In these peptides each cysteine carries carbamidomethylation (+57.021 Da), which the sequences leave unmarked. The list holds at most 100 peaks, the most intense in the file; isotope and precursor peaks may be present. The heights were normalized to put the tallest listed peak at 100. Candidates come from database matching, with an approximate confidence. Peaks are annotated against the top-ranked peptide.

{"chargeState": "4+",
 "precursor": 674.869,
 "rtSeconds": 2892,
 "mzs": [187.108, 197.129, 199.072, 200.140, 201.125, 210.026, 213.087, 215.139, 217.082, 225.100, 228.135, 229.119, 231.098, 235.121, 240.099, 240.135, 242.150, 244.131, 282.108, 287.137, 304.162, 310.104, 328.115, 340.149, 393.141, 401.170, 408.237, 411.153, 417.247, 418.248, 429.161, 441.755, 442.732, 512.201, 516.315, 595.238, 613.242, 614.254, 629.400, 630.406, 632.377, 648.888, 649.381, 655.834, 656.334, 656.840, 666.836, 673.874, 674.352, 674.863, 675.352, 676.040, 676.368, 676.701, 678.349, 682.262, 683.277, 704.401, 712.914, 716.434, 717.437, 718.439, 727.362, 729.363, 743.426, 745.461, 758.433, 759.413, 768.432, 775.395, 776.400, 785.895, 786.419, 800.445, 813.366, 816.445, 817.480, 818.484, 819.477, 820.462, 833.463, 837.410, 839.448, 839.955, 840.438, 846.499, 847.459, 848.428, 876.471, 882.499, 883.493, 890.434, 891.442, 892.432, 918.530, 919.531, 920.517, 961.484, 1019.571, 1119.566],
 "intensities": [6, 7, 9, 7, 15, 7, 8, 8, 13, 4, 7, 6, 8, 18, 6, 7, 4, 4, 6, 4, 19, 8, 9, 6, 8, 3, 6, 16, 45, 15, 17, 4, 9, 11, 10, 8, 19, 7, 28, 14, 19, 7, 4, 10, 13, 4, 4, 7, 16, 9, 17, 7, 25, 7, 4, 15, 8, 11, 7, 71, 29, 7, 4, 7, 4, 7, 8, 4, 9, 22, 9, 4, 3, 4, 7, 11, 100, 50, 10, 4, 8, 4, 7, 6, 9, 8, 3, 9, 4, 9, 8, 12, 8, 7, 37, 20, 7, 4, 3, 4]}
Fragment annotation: 201.125 b(2), 632.377 y(6), 745.461 y(7), 800.445 y(23)^3+, 839.448 y(16)^2+, 839.955 y(16)^2+ iso1, 846.499 y(8), 1019.571 b(10)
Shortlist:
  SLPHVN(+0.98)VGTIGHVDHGKTTLTAALTR, probability 35%
  SLPHVNVGTIGHVDHGKTTLTAALTR via the M+1 peak, probability 5%
Either deamidation, or the instrument picked a heavier isotope.
Precursor neutral mass: 2695.447 Da

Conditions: Proteolytic enzyme: trypsin. The spectra come from Q Exactive HF, and fragmentation was by HCD.